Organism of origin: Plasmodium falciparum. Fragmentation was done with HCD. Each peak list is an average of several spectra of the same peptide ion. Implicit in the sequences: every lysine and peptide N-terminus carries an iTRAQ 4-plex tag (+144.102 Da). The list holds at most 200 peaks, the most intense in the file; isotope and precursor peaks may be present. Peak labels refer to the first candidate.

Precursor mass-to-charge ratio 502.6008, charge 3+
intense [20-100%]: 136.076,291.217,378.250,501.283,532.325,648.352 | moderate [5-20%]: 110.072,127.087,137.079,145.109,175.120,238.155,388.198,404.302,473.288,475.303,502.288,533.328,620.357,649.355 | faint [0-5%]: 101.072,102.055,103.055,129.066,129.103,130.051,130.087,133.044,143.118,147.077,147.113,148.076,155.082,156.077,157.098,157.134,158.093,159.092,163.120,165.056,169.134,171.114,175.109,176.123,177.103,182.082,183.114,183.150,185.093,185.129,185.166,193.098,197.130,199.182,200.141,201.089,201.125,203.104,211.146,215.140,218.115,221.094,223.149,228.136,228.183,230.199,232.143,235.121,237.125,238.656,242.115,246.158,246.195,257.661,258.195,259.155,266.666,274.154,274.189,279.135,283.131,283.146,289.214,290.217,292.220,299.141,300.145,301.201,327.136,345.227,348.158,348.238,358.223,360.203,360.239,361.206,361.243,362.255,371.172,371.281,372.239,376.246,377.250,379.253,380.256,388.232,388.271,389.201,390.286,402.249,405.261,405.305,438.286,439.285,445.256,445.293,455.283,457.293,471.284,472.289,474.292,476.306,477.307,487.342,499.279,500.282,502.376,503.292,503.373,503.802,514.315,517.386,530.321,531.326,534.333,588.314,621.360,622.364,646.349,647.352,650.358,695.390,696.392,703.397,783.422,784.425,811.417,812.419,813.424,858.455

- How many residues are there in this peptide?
  Peptide length = 10 residues.

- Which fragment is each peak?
  y1 = 291.217, y2 = 378.250, y3 = 475.303, y3++ = 238.155, y4 = 532.325, y4++ = 266.666, y5 = 695.390, y6 = 858.455, b1 = 274.154, b2 = 388.198, b4 = 648.352, b5 = 811.417, y1-NH3 = 274.189, y2-H2O = 360.239, y3-H2O = 457.293, y4-H2O = 514.315, y4-H2O++ = 257.661, b2-NH3 = 371.172, a1 = 246.158, a2 = 360.203, a3 = 473.288, a4 = 620.357, a5 = 783.422, int. GP-CO = 127.087, int. GP = 155.082, int. PS-CO = 157.098, int. PS = 185.093, int. YG-CO = 193.098, int. NL-CO = 200.141, int. YG = 221.094, int. NL = 228.136, int. GPS = 242.115, int. YY-CO = 299.141, int. YY = 327.136, imm. E = 102.055, imm. Y = 136.076, intact tag = 145.109, imm. Y iso1 = 137.079, y3++ iso1 = 238.656, y1 iso1 = 292.220, int. YY-CO iso1 = 300.145, a2 iso1 = 361.206, y2-H2O iso1 = 361.243, y2 iso1 = 379.253, y2 iso2 = 380.256, b2 iso1 = 389.201, a3 iso1 = 474.292, y3 iso1 = 476.306, y3 iso2 = 477.307, y4 iso1 = 533.328, y4 iso2 = 534.333, a4 iso1 = 621.360, a4 iso2 = 622.364, b4 iso1 = 649.355, b4 iso2 = 650.358, y5 iso1 = 696.392, a5 iso1 = 784.425, b5 iso1 = 812.419, b5 iso2 = 813.424

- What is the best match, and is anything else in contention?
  {"ENLFYYGPSK": "99%"}